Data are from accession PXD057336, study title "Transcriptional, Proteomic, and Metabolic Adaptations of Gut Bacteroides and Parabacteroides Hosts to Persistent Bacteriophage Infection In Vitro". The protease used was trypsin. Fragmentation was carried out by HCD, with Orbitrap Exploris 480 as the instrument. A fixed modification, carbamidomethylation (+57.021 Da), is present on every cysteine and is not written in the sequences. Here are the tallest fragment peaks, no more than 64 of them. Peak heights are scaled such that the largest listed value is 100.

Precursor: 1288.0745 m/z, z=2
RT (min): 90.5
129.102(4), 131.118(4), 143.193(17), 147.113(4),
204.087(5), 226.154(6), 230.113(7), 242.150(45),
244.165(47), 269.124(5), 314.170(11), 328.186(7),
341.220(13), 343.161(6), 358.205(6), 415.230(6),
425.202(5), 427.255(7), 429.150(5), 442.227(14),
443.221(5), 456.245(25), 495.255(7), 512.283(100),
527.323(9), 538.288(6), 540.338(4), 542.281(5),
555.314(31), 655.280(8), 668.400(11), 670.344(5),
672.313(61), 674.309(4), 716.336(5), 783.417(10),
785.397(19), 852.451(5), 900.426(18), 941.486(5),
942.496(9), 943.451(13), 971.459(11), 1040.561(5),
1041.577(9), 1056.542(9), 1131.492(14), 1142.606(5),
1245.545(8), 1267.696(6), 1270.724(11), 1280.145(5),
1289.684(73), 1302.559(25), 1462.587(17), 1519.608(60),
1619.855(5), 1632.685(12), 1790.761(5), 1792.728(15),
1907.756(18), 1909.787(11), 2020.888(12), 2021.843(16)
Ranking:
  IQVDVLDCLGCGNCADICPGNPK, near certain
Precursor error: +0.4 ppm; Share of listed intensity explained: 73%; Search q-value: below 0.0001
Identified fragments: y5 512.283; y6 672.313; y14 1519.608; y2 244.165; b2 242.150; b5 555.314; y12 1302.559; b4 456.245; y7 785.397; y17 1907.756; y8 900.426; y13 1462.587; y16 1792.728; int QVDV 442.227; y10 1131.492; b3 341.220; b8 943.451; y15 1632.685; b6 668.400; y9 971.459; int VDV 314.170; b7 783.417; b9 1056.542; y11 1245.545; y6-NH3 655.280; y5-NH3 495.255; int DVL 328.186; int VDVL 427.255; int QVD 343.161; y2-H2O 226.154; b5-NH3 538.288; y4 415.230; y3 358.205; int PGN 269.124; b16 1790.761; y1 147.113; y1-H2O 129.102